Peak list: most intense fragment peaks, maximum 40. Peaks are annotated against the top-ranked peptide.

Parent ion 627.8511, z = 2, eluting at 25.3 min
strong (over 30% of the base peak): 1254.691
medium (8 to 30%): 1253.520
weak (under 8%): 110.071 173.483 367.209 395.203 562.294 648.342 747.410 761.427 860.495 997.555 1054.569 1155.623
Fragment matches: [(562.29, "y6+"), (747.41, "y8+"), (860.50, "y9+"), (997.56, "y10+"), (1054.57, "y11+"), (395.20, "b4+"), (367.21, "a4+"), (1254.69, "prec+"), (110.07, "imm(H)")]
Sequences that fit: {"SLGHLGKSGSGRV": "90%"}
PTMs: none
Monoisotopic mass: 1253.6840 Da
Precursor mass error: +2.9 ppm
Bond coverage: 5 of 12
Observed mass: 1253.688 Da
Order not fixed by the main ion series: S1-L2, G6-K7, S8-V13

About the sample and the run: Derived from Homo sapiens. Conditions of this sample: run type: fraction series; strain: SK-N-MC expressing HLA-A*02:01; material: cells; health: Ewing sarcoma; treatment: untreated; extract: HLA class I peptides (bb7.2 immunoprecipitation); fraction: 3. Prep note: protease digestion skipped. Instrument = Orbitrap Fusion.